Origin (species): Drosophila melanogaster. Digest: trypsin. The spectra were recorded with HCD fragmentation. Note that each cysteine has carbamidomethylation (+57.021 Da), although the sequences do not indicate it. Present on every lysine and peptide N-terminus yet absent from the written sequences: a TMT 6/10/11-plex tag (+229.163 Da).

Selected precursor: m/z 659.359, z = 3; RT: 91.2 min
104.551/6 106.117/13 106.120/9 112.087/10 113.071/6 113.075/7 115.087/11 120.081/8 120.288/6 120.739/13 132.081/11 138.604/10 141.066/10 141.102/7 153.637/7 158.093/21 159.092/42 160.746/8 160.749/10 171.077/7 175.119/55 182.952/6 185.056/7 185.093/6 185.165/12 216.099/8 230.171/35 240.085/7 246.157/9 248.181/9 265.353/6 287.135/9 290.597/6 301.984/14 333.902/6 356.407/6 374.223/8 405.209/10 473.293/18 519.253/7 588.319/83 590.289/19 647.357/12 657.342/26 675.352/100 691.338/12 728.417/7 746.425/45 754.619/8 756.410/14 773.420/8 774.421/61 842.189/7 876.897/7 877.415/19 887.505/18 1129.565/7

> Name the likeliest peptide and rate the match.
SGVDSVIVLWTANTER (high, 99%)

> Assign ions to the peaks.
ion	m/z
y1 +R	175.119
y3 +TE	405.209
y4 +N	519.253
y5 +A	590.289
y6 +T	691.338
y7 +W	877.415
b2 +SG	374.223
b3 +V	473.293
b4 +D	588.319
b5 +S	675.352
b6 +V	774.421
b7 +I	887.505
y1-NH3	158.093
y2-NH3	287.135
b5-H2O	657.342
b6-H2O	756.410
a5	647.357
a6	746.425
NT internal	216.099
imm R-NH3	112.087
imm W	159.092
tag ion	230.171

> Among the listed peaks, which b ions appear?
b2, b3, b4, b5, b6 and b7.

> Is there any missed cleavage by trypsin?
There are none.

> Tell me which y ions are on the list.
y1, y3, y4, y5, y6 and y7.

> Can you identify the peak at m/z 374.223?
Assignment for m/z 374.223: b2, i.e. the first 2 residues (SG), charge 1+.